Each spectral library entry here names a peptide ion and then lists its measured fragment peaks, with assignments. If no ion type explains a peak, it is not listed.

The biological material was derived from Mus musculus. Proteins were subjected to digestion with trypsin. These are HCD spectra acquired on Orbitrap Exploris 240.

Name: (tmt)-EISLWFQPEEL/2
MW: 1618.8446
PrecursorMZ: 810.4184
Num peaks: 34
120.079 34 imm(F)
132.100 9 y1
159.089 19 imm(W)
199.105 27 int PE-CO
209.089 3 int PE-H2O
227.099 42 int PE
230.167 9 whole tag
241.078 5 int EE-H2O
243.130 17 y2-H2O
259.088 7 int EE
261.141 3 y2
276.130 4 int FQ
331.213 5 a1
338.129 5 int PEE-H2O
356.140 29 int PEE
359.207 23 b1
372.170 6 y3-H2O
444.295 6 a2
469.221 3 y4-H2O
472.289 21 b2
487.232 15 y4
531.324 3 a3
541.310 12 b3-H2O
559.320 65 b3
597.278 5 y5-H2O
644.408 26 a4
654.392 20 b4-H2O
672.402 100 b4
830.483 24 a5
858.477 59 b5
977.546 8 a6
1005.544 20 b6
1105.607 3 a7
1133.599 7 b7
Certainty: almost certain, 99%

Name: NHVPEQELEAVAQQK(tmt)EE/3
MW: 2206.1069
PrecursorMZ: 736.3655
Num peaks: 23
110.070 84 imm(H)
227.099 14 int PE
230.167 82 whole tag
252.105 46 b2
333.163 17 b3-H2O
351.172 66 b3
417.685 27 b7 2+
474.226 18 b8 2+
484.196 18 int PEQE
577.263 17 b5
634.350 65 y3
705.319 35 b6
745.382 22 y4-NH3
762.408 44 y4
834.359 100 b7
872.451 18 y5-H2O
873.441 34 y5-NH3
890.469 33 y5
947.440 23 b8
961.497 64 y6
1060.559 19 y7
1076.483 23 b9
1147.518 22 b10
Certainty: almost certain, 99%